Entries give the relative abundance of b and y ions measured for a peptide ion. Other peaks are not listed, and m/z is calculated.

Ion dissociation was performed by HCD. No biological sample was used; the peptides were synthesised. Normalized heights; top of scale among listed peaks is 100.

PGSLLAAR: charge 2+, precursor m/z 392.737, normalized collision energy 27
  155.081/23.1 (b2)
  175.119/6.6 (y1)
  242.114/17.5 (b3)
  246.156/4.5 (y2)
  317.193/18.0 (y3)
  355.198/8.0 (b4)
  430.277/33.5 (y4)
  468.282/8.1 (b5)
  543.361/15.0 (y5)
  630.393/38.5 (y6)
  687.415/100.0 (y7)

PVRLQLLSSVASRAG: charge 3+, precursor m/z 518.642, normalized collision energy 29
  147.076/3.2 (y2)
  197.128/32.6 (b2)
  280.661/3.0 (y6(2+))
  297.690/17.5 (b5(2+))
  354.232/29.5 (b6(2+))
  390.210/13.7 (y4)
  410.774/11.2 (b7(2+))
  454.290/8.7 (b8(2+))
  461.247/56.9 (y5)
  497.806/4.4 (b9(2+))
  560.315/16.2 (y6)
  594.372/13.9 (b5)
  647.347/22.8 (y7)
  679.399/100.0 (y13(2+))
  707.456/32.7 (b6)
  728.933/25.5 (y14(2+))
  734.379/53.1 (y8)
  820.540/10.8 (b7)
  847.463/7.0 (y9)
  907.572/5.7 (b8)
  994.604/3.3 (b9)

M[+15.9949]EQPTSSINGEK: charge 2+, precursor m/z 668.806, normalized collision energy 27
  147.113/2.1 (y1)
  276.155/0.7 (y2)
  277.085/27.7 (b2)
  333.177/4.0 (y3)
  405.144/55.1 (b3)
  418.211/0.7 (y8(2+))
  447.220/7.1 (y4)
  466.738/4.6 (y9(2+))
  502.197/0.4 (b4)
  530.767/2.9 (y10(2+))
  560.304/2.6 (y5)
  595.288/0.2 (y11(2+))
  603.244/1.2 (b5)
  647.336/6.3 (y6)
  690.276/0.5 (b6)
  734.368/7.5 (y7)
  777.308/0.3 (b7)
  835.416/4.9 (y8)
  890.392/0.6 (b8)
  932.468/100.0 (y9)
  1004.435/0.4 (b9)
  1060.527/8.8 (y10)
  1189.570/2.0 (y11)

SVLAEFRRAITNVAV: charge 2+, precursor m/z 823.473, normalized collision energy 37
  118.086/10.4 (y1)
  187.108/100.0 (b2)
  189.123/27.5 (y2)
  288.192/2.1 (y3)
  300.192/53.4 (b3)
  371.229/15.7 (b4)
  480.275/19.6 (b8(2+))
  500.271/5.3 (b5)
  503.282/2.2 (y5)
  515.793/10.5 (b9(2+))
  572.335/5.6 (b10(2+))
  573.841/51.7 (y10(2+))
  622.859/8.0 (b11(2+))
  673.881/6.4 (y12(2+))
  679.881/61.5 (b12(2+))
  729.415/23.4 (b13(2+))
  730.423/13.8 (y13(2+))
  764.933/23.9 (b14(2+))
  803.441/7.3 (b7)
  843.505/13.0 (y8)
  959.542/2.7 (b8)
  1030.579/2.3 (b9)
  1146.674/3.2 (y10)
  1346.754/3.6 (y12)

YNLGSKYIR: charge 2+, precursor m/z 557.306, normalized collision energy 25
  175.119/12.1 (y1)
  278.114/92.2 (b2)
  288.203/5.7 (y2)
  333.700/0.6 (y5(2+))
  362.211/3.7 (y6(2+))
  391.198/14.3 (b3)
  418.753/65.1 (y7(2+))
  448.219/3.2 (b4)
  451.266/14.6 (y3)
  475.775/56.8 (y8(2+))
  535.251/1.5 (b5)
  579.361/10.7 (y4)
  663.346/1.9 (b6)
  666.393/17.2 (y5)
  723.415/100.0 (y6)
  826.409/2.9 (b7)
  836.499/63.0 (y7)
  939.493/5.1 (b8)
  950.542/8.1 (y8)

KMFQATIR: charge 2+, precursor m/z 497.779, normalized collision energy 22
  175.119/4.1 (y1)
  260.143/12.2 (b2)
  407.211/3.5 (b3)
  433.731/4.0 (y7(2+))
  460.288/12.2 (y4)
  588.346/19.9 (y5)
  735.415/93.8 (y6)
  866.455/100.0 (y7)

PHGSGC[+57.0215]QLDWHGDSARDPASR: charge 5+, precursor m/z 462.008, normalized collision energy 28
  175.119/6.5 (y1)
  190.090/2.5 (b4(2+))
  218.601/5.6 (b5(2+))
  235.119/16.4 (b2)
  292.140/4.1 (b3)
  298.616/13.9 (b6(2+))
  362.645/9.0 (b7(2+))
  379.172/6.9 (b4)
  386.707/1.5 (y7(2+))
  390.187/44.9 (y11(3+))
  419.187/3.6 (b8(2+))
  430.241/56.0 (y4)
  436.194/43.9 (b5)
  452.213/61.4 (y12(3+))
  487.736/4.1 (y9(2+))
  490.555/88.9 (y13(3+))
  516.247/79.1 (y10(2+))
  528.250/100.0 (y14(3+))
  545.268/3.0 (y5)
  570.936/10.0 (y15(3+))
  584.776/48.7 (y11(2+))
  596.225/19.0 (b6)
  624.280/2.2 (y16(3+))
  677.816/15.6 (y12(2+))
  724.283/15.1 (b7)
  724.294/15.1 (b13(2+))
  735.329/12.4 (y13(2+))
  791.871/3.3 (y14(2+))